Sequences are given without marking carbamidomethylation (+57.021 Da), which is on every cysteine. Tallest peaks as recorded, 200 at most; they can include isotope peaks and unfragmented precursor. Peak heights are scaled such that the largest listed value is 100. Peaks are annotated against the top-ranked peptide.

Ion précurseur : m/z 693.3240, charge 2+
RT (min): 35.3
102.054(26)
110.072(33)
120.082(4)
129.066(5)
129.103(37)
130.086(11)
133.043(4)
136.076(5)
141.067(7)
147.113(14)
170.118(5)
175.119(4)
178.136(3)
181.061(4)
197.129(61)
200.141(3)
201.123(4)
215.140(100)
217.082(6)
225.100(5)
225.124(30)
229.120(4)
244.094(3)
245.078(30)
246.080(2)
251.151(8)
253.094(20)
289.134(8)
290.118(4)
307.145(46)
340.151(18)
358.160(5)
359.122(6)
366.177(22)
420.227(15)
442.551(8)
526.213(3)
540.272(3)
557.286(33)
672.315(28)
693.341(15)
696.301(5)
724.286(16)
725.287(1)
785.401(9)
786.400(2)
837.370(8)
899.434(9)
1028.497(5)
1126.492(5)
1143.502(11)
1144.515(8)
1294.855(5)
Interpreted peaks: y1 +K (147.113); y2 +C (307.145); y3 +L (420.227); y4 +H (557.286); y5 +D (672.315); y6 +I (785.401); y7 +N (899.434); y8 +E (1028.497); y9 +D (1143.502); b3 +ELD (358.160); y1-H2O (129.103); y1-NH3 (130.086); y2-H2O (289.134); y2-NH3 (290.118); y9-NH3 (1126.492); b2-H2O (225.124); b3-H2O (340.151); a1 (102.054); a2 (215.140); LD-CO internal (201.123); DE-CO internal (217.082); DH-CO internal (225.100); LD internal (229.120); EN internal (244.094); DE internal (245.078); HL internal (251.151); DH internal (253.094); DEN internal (359.122); IDH internal (366.177); imm H (110.072); imm C(cam) (133.043); DE internal M+1 (246.080); y6 M+1 (786.400); y9 M+1 (1144.515)
Peptide: ELDENIDHLCK
Est. probability: 0.99
Molecular formula: C57H92N16O22S
Precursor error: +3.0 ppm
Explained intensity: 77%
Bonds covered: 9 of 10
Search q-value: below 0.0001
Neutral mass: 1384.633 Da
Stretches of unproven order: E1-L2

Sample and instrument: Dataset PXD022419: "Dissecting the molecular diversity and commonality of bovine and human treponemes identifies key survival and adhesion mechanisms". The digest was prepared with trypsin. These spectra were measured on Q Exactive.